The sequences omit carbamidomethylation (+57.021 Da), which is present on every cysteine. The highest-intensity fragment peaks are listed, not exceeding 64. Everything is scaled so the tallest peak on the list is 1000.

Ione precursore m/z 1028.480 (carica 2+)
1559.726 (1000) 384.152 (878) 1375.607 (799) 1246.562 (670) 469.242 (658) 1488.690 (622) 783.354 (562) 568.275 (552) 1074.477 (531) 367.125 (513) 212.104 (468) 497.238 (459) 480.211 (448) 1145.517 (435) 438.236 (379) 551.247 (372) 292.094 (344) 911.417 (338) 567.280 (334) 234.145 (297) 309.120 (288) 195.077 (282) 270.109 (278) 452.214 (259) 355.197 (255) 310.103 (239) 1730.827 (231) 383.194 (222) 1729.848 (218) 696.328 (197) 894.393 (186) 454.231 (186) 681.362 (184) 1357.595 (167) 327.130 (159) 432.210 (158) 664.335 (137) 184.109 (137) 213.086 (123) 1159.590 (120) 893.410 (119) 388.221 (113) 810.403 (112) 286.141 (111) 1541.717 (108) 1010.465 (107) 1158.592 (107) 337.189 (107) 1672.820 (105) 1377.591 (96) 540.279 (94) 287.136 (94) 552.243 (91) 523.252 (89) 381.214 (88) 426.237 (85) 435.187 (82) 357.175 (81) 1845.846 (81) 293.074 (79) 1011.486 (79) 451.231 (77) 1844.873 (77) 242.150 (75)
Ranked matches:
1. NPDGIALETAYQSEEGFSK - very strong, 99%
PTMs: none
Monoisotopic mass: 2054.9433 Da
Matched intensity: 84%
Backbone bonds with an ion: 16 of 18
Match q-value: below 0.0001
From protein: Phenoloxidase-activating factor 2 (A0A8R2M6P2)
Taxon: Bombyx mori
Neutral mass: 2054.945 Da
Peak identities: y2 at 234.145; y3 at 381.214; y4 at 438.236; y5 at 567.280; y6 at 696.328; y7 at 783.354; y8 at 911.417; y9 at 1074.477; y10 at 1145.517; y11 at 1246.562; y12 at 1375.607; y13 at 1488.690; y14 at 1559.726; y15 at 1672.820; y16 at 1729.848; y17 at 1844.873; b2 at 212.104; b3 at 327.130; b4 at 384.152; b5 at 497.238; b6 at 568.275; b7 at 681.362; b8 at 810.403; y8-H2O at 893.410; y8-NH3 at 894.393; y12-H2O at 1357.595; y14-H2O at 1541.717; b2-NH3 at 195.077; b3-H2O at 309.120; b3-NH3 at 310.103; b4-NH3 at 367.125; b5-NH3 at 480.211; b6-NH3 at 551.247; b7-NH3 at 664.335; a2 at 184.109; a5 at 469.242; a6 at 540.279; internal-PD at 213.086; internal-GIA at 242.150; internal-PDG at 270.109; internal-DGI at 286.141; internal-PDGI at 383.194; internal-PDGIA at 454.231

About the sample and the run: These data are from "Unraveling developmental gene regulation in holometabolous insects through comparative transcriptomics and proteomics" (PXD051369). Material from Bombyx mori was analysed. Protein cleavage by trypsin. For these measurements the instrument was Orbitrap Exploris 480 and fragmentation was done by HCD.